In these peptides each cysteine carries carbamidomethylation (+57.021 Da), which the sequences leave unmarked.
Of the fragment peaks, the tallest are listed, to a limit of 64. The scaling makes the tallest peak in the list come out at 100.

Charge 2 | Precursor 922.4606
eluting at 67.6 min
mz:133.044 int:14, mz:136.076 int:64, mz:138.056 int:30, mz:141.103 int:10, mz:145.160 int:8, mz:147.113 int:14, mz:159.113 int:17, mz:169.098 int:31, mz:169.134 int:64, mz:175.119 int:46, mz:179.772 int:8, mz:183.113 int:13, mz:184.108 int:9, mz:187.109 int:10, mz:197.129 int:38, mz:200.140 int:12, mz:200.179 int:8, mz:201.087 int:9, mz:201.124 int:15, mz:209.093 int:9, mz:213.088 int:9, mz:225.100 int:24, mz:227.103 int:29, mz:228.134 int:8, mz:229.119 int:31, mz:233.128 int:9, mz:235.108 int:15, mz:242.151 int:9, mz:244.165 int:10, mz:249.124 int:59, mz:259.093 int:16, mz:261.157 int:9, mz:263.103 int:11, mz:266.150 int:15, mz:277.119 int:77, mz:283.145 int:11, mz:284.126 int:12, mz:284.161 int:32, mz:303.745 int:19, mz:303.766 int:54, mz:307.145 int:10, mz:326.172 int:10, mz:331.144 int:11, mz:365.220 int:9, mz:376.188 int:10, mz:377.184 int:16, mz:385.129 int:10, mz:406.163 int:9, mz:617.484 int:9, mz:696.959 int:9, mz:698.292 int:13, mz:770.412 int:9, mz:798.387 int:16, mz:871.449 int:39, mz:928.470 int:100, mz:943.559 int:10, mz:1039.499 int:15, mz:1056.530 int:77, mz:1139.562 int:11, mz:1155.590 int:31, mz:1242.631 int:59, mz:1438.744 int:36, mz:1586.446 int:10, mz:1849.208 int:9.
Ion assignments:
y1 175.119
y7 871.449
y8 928.470
y9 1056.530
y10 1155.590
y11 1242.631
y13 1438.744
b2 277.119
b3 406.163
y9-NH3 1039.499
a2 249.124
internal-PVS-H2O 266.150
internal-PVS 284.161
internal-EPV 326.172
Top candidate: FEEPVSVQGPGTFFFR
How sure: 99%
Modifications: none | Molecular formula: C88H122N20O24 | Calculated monoisotopic mass: 1842.8941 Da | Matched intensity: 42% | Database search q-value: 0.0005 | Protein match: Plexin-B2 (PLXNB2, A0A3Q2HFV7)

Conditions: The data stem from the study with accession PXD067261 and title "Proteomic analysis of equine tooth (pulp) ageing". The sample derives from Equus caballus. Conditions of this sample: material: dental pulp of cheek tooth; extract: guanidine hydrochloride extract. Proteins were subjected to digestion with trypsin. Spectra from Q Exactive HF.